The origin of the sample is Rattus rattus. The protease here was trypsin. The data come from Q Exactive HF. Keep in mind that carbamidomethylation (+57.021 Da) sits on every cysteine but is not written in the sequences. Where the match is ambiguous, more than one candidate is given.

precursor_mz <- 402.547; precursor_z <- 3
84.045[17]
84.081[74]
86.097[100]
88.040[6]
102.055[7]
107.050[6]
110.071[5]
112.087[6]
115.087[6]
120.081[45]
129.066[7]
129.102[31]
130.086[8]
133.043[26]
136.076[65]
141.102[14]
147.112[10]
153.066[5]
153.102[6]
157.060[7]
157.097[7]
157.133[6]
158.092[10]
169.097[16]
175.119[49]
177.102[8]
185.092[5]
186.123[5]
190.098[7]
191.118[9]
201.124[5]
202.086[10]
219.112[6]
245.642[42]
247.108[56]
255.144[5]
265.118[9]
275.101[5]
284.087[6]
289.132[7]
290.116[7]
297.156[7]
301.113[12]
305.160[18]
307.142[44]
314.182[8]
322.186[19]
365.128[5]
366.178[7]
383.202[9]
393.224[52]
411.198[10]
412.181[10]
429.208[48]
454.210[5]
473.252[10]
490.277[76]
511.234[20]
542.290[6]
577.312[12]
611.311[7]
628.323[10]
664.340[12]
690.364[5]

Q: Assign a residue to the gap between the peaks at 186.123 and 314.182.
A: gap=128.059; residue=glutamine (Q); residue mass=128.059

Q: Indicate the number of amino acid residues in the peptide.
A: Its length is 11 residues.

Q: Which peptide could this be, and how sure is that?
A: KGQDLSSPAFR
Confidence in the match: 99%

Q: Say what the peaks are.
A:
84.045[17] [imm. Q-NH3]
84.081[74] [imm. K-NH3]
86.097[100] [imm. L/I]
88.040[6] [imm. D]
102.055[7] [none]
107.050[6] [none]
110.071[5] [none]
112.087[6] [imm. R-NH3]
115.087[6] [none]
120.081[45] [imm. F]
129.066[7] [none]
129.102[31] [none]
130.086[8] [none]
133.043[26] [none]
136.076[65] [none]
141.102[14] [none]
147.112[10] [none]
153.066[5] [none]
153.102[6] [none]
157.060[7] [none]
157.097[7] [int(SP-CO)]
157.133[6] [none]
158.092[10] [y1-NH3]
169.097[16] [b2-NH3]
175.119[49] [y1]
177.102[8] [none]
185.092[5] [int(SP)]
186.123[5] [b2]
190.098[7] [none]
191.118[9] [int(AF-CO)]
201.124[5] [int(LS)]
202.086[10] [none]
219.112[6] [int(AF)]
245.642[42] [y4^2]
247.108[56] [none]
255.144[5] [none]
265.118[9] [none]
275.101[5] [none]
284.087[6] [none]
289.132[7] [none]
290.116[7] [none]
297.156[7] [b3-NH3]
301.113[12] [int(GQD)]
305.160[18] [y2-NH3]
307.142[44] [none]
314.182[8] [b3]
322.186[19] [y2]
365.128[5] [none]
366.178[7] [none]
383.202[9] [none]
393.224[52] [y3]
411.198[10] [b4-H2O]
412.181[10] [b4-NH3]
429.208[48] [b4]
454.210[5] [none]
473.252[10] [y4-NH3]
490.277[76] [y4]
511.234[20] [none]
542.290[6] [b5]
577.312[12] [y5]
611.311[7] [b6-H2O]
628.323[10] [none]
664.340[12] [y6]
690.364[5] [none]

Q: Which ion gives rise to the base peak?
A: For m/z 86.097, the assignment is imm. L/I: the immonium ion of leucine or isoleucine.

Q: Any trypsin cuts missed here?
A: The count is 1, after K1.

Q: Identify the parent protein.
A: Thrombospondin-1 (Thbs1, A0A0G2JV24, Rattus norvegicus), residues 50 to 60.